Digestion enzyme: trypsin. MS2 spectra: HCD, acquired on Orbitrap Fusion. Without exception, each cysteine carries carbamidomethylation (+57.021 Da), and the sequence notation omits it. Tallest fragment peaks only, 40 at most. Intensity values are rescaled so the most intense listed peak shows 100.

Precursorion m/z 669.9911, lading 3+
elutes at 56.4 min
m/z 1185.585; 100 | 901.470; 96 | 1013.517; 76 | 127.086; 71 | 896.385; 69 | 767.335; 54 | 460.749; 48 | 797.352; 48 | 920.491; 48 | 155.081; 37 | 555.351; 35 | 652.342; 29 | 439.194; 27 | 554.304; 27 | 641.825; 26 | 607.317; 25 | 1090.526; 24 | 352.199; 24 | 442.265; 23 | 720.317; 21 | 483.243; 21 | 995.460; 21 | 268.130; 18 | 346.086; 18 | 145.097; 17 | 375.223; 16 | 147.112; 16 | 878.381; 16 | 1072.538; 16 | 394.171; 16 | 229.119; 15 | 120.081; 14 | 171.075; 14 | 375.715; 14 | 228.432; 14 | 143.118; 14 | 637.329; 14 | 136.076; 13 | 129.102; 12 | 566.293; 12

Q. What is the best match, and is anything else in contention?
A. KDVVLIDDDVECTMVEK (0.99)

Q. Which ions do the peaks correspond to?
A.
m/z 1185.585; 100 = none | 901.470; 96 = none | 1013.517; 76 = b9 | 127.086; 71 = none | 896.385; 69 = y7 | 767.335; 54 = y6 | 460.749; 48 = none | 797.352; 48 = none | 920.491; 48 = none | 155.081; 37 = none | 555.351; 35 = b5 | 652.342; 29 = none | 439.194; 27 = none | 554.304; 27 = none | 641.825; 26 = none | 607.317; 25 = y5 | 1090.526; 24 = none | 352.199; 24 = none | 442.265; 23 = b4 | 720.317; 21 = none | 483.243; 21 = none | 995.460; 21 = y8 | 268.130; 18 = none | 346.086; 18 = internal DDD | 145.097; 17 = none | 375.223; 16 = y3 | 147.112; 16 = y1 | 878.381; 16 = y7-H2O | 1072.538; 16 = none | 394.171; 16 = none | 229.119; 15 = none | 120.081; 14 = none | 171.075; 14 = none | 375.715; 14 = none | 228.432; 14 = none | 143.118; 14 = none | 637.329; 14 = none | 136.076; 13 = none | 129.102; 12 = y1-H2O | 566.293; 12 = none

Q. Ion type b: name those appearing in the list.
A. b4, b5 and b9.

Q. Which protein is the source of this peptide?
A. Protein kinase C delta type (Prkcd, P09215), residues 380 to 396.